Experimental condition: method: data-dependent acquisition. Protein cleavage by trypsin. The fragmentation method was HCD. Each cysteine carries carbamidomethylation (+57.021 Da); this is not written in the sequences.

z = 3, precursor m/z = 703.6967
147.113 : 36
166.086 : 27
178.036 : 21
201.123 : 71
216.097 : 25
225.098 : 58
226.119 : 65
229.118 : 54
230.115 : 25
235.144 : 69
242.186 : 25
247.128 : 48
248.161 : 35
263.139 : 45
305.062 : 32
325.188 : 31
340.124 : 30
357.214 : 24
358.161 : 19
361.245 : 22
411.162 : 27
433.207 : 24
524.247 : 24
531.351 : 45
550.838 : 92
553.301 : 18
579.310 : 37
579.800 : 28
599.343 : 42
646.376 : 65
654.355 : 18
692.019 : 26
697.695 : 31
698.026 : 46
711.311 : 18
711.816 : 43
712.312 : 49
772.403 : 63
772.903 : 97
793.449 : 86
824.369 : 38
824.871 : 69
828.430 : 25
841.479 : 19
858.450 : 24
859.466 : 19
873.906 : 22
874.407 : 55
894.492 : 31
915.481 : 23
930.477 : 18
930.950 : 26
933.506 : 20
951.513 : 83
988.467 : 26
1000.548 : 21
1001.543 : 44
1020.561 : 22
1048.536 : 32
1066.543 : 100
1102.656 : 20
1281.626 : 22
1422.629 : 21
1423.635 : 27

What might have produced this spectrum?
LKDLETQSQDGTFDK(+42.01)LTK - 90%

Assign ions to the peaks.
147.11 [y1], 248.16 [y2], 361.25 [y3], 531.35 [y4], 646.38 [y5], 793.45 [y6], 894.49 [y7], 951.51 [y8], 1066.54 [y9], 1281.63 [y11], 242.19 [b2], 357.21 [b3], 599.34 [b5], 915.48 [b8], 933.51 [y8-H2O], 1048.54 [y9-H2O], 697.70 [precursor-H2O+++], 698.03 [precursor-NH3+++], 358.16 [int DLE], 433.21 [int FDK(+42.01)]

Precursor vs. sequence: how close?
From the calculated m/z, 703.6952, an error of +2.2 ppm follows.